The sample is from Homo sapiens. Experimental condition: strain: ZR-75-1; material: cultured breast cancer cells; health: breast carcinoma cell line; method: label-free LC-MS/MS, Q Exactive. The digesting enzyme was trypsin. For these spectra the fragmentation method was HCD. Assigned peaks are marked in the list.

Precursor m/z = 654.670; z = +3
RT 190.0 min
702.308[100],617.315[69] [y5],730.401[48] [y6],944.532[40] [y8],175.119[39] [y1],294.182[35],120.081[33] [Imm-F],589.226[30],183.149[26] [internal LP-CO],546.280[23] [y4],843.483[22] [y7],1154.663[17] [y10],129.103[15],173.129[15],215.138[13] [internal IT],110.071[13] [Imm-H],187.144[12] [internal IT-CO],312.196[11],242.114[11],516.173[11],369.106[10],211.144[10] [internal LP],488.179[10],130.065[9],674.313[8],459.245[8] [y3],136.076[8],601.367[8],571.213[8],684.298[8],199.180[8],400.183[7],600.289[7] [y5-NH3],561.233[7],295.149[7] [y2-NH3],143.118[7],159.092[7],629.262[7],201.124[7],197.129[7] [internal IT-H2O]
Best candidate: (+42.01)-M(+15.99)DADGFLPITLIASFHR
Conf.: strong
Elemental formula: C89H136N22O26S; Share of listed intensity explained: 53%; Backbone bonds with an ion: 8 of 16; Protein: La-related protein 1 (LARP1, Q6PKG0); Observed mass: 1960.988 Da; Order not shown by the fragments: M1-L7, P8-I9, F15-H16